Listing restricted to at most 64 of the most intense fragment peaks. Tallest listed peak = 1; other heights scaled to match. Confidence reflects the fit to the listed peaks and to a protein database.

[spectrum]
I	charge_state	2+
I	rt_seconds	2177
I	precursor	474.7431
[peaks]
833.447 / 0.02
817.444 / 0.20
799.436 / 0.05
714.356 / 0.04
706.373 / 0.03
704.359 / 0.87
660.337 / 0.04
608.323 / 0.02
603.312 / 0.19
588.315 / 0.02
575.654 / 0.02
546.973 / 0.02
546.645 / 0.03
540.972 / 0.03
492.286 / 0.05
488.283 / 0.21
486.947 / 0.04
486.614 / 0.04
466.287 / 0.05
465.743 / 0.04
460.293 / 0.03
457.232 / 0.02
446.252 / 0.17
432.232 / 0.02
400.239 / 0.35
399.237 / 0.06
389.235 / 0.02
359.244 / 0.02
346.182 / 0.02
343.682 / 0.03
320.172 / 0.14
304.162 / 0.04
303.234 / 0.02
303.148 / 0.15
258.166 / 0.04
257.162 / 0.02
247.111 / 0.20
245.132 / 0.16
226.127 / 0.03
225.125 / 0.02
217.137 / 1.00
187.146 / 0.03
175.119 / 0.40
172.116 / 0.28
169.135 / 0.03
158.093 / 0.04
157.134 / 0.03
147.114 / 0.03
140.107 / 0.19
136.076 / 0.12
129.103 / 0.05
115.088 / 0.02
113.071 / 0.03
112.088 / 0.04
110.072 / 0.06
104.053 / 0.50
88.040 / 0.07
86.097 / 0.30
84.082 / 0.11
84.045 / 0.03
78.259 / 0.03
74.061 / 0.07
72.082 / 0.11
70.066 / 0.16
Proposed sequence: MLTDK[Propionyl]ER (good, 90%)
Mods: propionylation on K5 | Chemical formula: C39H69N11O14S | Share of listed intensity explained: 58% | Cleavages seen: 6 of 6 | Organism: Homo sapiens | Order taken from the database: none
Fragment ions: 74.061 (imm. T) | 84.045 (imm. E-H2O) | 86.097 (imm. L/I) | 88.040 (imm. D) | 104.053 (imm. M) | 112.088 (imm. R-NH3) | 158.093 (y1-NH3) | 175.119 (y1) | 217.137 (a2) | 245.132 (b2) | 304.162 (y2) | 343.682 (y5-H2O++) | 346.182 (b3) | 465.743 (precursor-H2O++) | 488.283 (y3) | 603.312 (y4) | 704.359 (y5) | 799.436 (y6-H2O) | 817.444 (y6)

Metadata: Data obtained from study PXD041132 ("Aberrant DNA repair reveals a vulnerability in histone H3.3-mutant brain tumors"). The origin of the sample is Homo sapiens. Sample conditions: strain: U2OS; material: cells (histone gel bands from total extract). The protein sample was treated with trypsin for digestion. Spectra were recorded on Q Exactive HF using HCD fragmentation.